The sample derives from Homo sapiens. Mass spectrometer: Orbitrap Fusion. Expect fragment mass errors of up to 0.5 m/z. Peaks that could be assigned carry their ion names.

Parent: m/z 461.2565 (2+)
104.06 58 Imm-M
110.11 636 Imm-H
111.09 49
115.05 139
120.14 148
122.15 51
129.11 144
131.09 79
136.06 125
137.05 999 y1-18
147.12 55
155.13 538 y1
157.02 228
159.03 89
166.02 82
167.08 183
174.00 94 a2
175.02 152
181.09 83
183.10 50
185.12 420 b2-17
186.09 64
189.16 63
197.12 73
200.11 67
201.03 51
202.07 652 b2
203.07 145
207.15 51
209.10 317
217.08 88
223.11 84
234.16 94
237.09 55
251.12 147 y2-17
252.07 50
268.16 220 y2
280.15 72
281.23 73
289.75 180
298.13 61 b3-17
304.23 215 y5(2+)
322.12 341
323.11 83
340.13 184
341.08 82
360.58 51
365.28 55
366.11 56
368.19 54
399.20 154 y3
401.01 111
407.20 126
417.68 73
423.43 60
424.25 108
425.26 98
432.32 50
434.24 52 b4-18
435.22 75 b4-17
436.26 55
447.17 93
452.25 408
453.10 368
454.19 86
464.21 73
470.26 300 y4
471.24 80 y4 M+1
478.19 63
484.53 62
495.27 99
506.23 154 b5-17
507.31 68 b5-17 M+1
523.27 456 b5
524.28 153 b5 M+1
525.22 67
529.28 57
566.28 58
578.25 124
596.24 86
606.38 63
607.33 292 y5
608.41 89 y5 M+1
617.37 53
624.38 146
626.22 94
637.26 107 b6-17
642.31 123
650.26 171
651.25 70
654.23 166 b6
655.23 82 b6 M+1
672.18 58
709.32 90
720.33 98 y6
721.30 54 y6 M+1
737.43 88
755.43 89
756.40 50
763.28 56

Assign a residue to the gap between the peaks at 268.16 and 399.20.
Observed difference: 131.04. Matching residue: methionine (M). Residue mass: 131.04.

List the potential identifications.
SNLHAMIK(+8)
Probability: 0.99

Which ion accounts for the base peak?
m/z 137.05 is assigned as y1-18, that is, the last residue (K), charge 1+ after loss of water.